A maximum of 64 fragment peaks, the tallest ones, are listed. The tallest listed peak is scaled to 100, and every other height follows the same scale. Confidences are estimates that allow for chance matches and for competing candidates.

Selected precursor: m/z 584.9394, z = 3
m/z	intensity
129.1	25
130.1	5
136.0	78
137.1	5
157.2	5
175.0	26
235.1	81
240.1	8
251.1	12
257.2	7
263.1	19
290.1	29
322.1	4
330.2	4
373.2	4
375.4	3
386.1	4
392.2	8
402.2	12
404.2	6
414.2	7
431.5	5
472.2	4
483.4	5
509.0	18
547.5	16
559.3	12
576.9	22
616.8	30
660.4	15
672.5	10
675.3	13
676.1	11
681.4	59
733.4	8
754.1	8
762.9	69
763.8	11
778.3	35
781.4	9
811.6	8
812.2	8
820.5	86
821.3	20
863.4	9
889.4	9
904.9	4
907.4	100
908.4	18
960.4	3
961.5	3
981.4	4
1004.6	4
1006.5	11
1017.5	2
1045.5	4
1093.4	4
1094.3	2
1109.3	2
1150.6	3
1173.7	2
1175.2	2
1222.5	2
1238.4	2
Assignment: (+42.01)-ADYEDRVSDEEKVR (confidence 99%)
Molecular formula: C72H113N21O30; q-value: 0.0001; From protein: F-actin-capping protein subunit alpha (capza1.L, A0A1L8HF09); Organism: Xenopus laevis; Observed mass: 1751.796 Da; Order not fixed by the main ion series: R6-D9, K12-V13
Identified fragments:
m/z 175.0: y1
m/z 402.2: y3
m/z 660.4: y5
m/z 559.3: y9(2+)
m/z 616.8: y10(2+)
m/z 681.4: y11(2+)
m/z 762.9: y12(2+)
m/z 509.0: y12(3+)
m/z 820.5: y13(2+)
m/z 392.2: b3
m/z 1093.4: b9
m/z 1222.5: b10
m/z 157.2: y1-H2O
m/z 472.2: y8-H2O(2+)
m/z 672.5: y11-H2O(2+)
m/z 754.1: y12-H2O(2+)
m/z 960.4: b8-H2O
m/z 547.5: b9(2+) or y13(3+)
m/z 136.0: immonium Y
m/z 1094.3: b9 M+1

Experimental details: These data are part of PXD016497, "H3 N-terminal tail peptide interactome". This one is from Xenopus laevis. Conditions of this sample: material: egg extract; extract: biotinylated H3.3 N-terminal tail peptide pull-down, streptavidin beads. Cleavage enzyme: trypsin. The mass spectrometer used was Orbitrap Fusion, with HCD as the fragmentation method. The fragment scans are low resolution (about ±0.5 m/z).